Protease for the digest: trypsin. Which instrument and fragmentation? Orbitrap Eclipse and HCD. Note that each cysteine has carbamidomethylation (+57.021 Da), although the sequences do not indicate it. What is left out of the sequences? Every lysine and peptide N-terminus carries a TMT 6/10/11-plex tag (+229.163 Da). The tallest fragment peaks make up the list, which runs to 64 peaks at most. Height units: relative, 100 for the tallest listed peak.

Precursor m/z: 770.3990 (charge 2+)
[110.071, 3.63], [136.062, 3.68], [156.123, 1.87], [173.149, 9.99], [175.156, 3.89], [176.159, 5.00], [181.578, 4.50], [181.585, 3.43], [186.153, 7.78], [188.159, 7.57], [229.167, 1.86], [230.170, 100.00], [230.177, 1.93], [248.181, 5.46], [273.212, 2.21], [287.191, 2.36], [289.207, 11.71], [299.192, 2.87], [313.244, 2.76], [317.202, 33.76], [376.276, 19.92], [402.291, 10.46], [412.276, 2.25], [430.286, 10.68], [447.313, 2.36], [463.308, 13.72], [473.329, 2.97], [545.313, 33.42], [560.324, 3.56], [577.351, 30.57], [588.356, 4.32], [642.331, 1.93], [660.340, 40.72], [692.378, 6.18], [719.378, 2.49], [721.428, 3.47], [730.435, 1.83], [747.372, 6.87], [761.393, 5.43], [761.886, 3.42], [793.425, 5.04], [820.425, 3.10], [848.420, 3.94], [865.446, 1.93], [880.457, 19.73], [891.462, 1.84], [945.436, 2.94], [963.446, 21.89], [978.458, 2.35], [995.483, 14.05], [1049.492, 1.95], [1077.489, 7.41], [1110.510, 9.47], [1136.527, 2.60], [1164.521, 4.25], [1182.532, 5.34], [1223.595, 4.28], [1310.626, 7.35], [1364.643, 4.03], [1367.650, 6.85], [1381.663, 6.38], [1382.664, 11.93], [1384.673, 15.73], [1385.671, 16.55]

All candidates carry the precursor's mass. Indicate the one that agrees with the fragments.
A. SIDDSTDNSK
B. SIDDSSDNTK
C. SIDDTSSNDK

Best fit: A
Looking at matched b and y ions, we get 18 for A, 12 for B and 14 for C.

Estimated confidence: 99%
What each peak is: whole tag at 230.170; b4 at 660.340; b1 at 317.202; b3 at 545.313; y3 at 577.351; b7 at 963.446; y1 at 376.276; y6 at 880.457; y7 at 995.483; y2 at 463.308; a1 at 289.207; b2 at 430.286; a2 at 402.291; y8 at 1110.510; b8 at 1077.489; b5 at 747.372; y4 at 692.378; precursor-H2O^2 at 761.393; y5 at 793.425; y9 at 1223.595; b9 at 1164.521; b6 at 848.420; y3-NH3 at 560.324; precursor-NH3^2 at 761.886; a6 at 820.425; b7-H2O at 945.436; a9 at 1136.527; a5 at 719.378; y7-NH3 at 978.458; b2-H2O at 412.276; a8 at 1049.492; b4-H2O at 642.331